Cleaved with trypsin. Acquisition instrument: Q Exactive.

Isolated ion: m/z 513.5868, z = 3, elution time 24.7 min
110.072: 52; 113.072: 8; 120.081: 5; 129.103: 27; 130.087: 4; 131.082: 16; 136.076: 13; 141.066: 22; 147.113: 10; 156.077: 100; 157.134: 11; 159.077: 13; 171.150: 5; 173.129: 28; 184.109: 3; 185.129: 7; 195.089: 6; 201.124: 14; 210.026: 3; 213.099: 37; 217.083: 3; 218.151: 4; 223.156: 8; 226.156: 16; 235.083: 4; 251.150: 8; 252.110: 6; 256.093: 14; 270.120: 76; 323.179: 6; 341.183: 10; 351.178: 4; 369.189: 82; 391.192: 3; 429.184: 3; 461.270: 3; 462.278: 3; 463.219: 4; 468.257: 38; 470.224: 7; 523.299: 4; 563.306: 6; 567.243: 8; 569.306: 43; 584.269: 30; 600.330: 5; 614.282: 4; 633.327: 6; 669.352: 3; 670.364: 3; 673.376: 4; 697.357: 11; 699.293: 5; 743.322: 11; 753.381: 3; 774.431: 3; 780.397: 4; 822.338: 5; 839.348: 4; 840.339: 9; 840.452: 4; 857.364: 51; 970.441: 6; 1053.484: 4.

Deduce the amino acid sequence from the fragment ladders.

A precursor at m/z 513.5868 with charge 3+ means a neutral mass of 1537.739 Da.

Take water plus a proton (19.018) as the start and read the y series from the C-terminus:
y1 156.077: +137.059 = H
y2 213.099: +57.022 = G
y3 270.120: +57.021 = G
y4 369.189: +99.069 = V
y5 468.257: +99.068 = V
y6 569.306: +101.049 = T
Remaining mass between the last y ion and MH+: 969.44 = unidentified residues

b series read N-terminus first; origin at a proton (1.007):
b2 159.077: +158.070 = perhaps A + S, or G + T (order unknown)
b? 614.282: +455.205 = unidentified residues
b? 743.322: +129.040 = E
b? 857.364: +114.042 = N
b? 970.441: +113.077 = L/I

The steps fix [158.070][455.205]ENLTVVGGH, where a mass stands for residues that they leave open. Read L as L or I.

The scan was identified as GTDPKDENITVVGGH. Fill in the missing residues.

GT weighs 158.069, for the gap of 158.070.
DPKD weighs 455.202, for the gap of 455.205.
Its calculated mass is 1537.737 Da, and the precursor gives 1537.739.

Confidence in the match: 99%
Assignments: 110.07 = Imm-H, 131.08 = a2, 141.07 = b2-H2O, 156.08 = y1, 159.08 = b2, 173.13 = int. TV-CO, 195.09 = y2-H2O, 201.12 = int. TV, 213.10 = y2, 217.08 = int. TD, 226.16 = int. PK, 252.11 = y3-H2O, 256.09 = b3-H2O, 270.12 = y3, 341.18 = int. DPK, 351.18 = y4-H2O, 369.19 = y4, 429.18 = b8 2+, 468.26 = y5, 470.22 = int. PKDE, 569.31 = y6, 584.27 = int. PKDEN, 614.28 = b6, 633.33 = y12 2+, 697.36 = int. PKDENI, 743.32 = b7, 839.35 = b8-H2O, 840.34 = b8-NH3, 857.36 = b8, 970.44 = b9, 1053.48 = b10-H2O